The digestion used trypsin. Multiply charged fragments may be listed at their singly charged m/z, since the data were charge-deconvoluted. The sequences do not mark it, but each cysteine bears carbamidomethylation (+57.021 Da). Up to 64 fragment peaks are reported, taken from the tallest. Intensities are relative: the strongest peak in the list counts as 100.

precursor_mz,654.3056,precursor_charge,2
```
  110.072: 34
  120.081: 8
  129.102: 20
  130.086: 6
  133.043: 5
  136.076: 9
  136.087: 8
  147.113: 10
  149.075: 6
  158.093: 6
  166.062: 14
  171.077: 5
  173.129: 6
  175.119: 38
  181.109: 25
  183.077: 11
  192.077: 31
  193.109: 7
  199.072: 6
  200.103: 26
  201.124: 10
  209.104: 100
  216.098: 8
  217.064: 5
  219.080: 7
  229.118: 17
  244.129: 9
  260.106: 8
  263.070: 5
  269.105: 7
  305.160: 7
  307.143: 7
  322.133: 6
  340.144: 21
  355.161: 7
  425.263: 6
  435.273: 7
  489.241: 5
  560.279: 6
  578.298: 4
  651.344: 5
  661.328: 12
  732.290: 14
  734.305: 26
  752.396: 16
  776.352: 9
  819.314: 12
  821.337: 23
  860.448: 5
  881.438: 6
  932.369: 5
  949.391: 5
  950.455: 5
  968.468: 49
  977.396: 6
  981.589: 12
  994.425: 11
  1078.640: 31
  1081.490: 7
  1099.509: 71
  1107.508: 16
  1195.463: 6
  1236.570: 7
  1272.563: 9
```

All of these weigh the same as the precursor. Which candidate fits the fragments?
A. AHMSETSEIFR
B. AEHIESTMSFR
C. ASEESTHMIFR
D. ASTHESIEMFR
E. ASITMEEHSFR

A

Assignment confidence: confident, 99%
Peak labels:
175.119,y1
435.273,y3
651.344,y5
752.396,y6
881.438,y7
968.468,y8
1099.509,y9
1236.570,y10
209.104,b2
340.144,b3
158.093,y1-NH3
305.160,y2-NH3
950.455,y8-H2O
1081.490,y9-H2O
322.133,b3-H2O
181.109,a2
219.080,internal MS
269.105,internal HM
110.072,Imm-H
120.081,Imm-F